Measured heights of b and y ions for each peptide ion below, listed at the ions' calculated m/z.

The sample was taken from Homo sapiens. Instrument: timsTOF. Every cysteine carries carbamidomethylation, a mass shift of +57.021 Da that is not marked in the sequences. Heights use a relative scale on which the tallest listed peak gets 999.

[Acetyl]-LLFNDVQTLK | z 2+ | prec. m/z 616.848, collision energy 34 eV
<peak mz="260.197" i="236"/> y2, <peak mz="269.186" i="431"/> b2, <peak mz="361.245" i="508"/> y3, <peak mz="416.254" i="739"/> b3, <peak mz="489.303" i="461"/> y4, <peak mz="588.372" i="260"/> y5
<peak mz="645.324" i="904"/> b5, <peak mz="703.398" i="431"/> y6, <peak mz="744.393" i="248"/> b6, <peak mz="817.441" i="443"/> y7, <peak mz="964.510" i="999"/> y8, <peak mz="1077.594" i="219"/> y9

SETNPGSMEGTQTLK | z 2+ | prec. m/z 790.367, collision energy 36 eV
<peak mz="432.173" i="999"/> b4, <peak mz="586.247" i="574"/> b6, <peak mz="647.372" i="402"/> y6, <peak mz="673.279" i="620"/> b7, <peak mz="776.415" i="804"/> y7, <peak mz="1051.509" i="804"/> y10
<peak mz="1148.562" i="505"/> y11

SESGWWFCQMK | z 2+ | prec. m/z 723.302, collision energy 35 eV
<peak mz="217.082" i="194"/> b2, <peak mz="278.153" i="207"/> y2, <peak mz="304.114" i="293"/> b3, <peak mz="361.135" i="314"/> b4, <peak mz="406.212" i="231"/> y3, <peak mz="547.215" i="441"/> b5
<peak mz="566.242" i="441"/> y4, <peak mz="713.311" i="839"/> y5, <peak mz="733.294" i="632"/> b6, <peak mz="880.362" i="256"/> b7, <peak mz="899.390" i="999"/> y6, <peak mz="1085.470" i="216"/> y7
<peak mz="1142.491" i="355"/> y8, <peak mz="1229.523" i="278"/> y9, <peak mz="1299.492" i="154"/> b10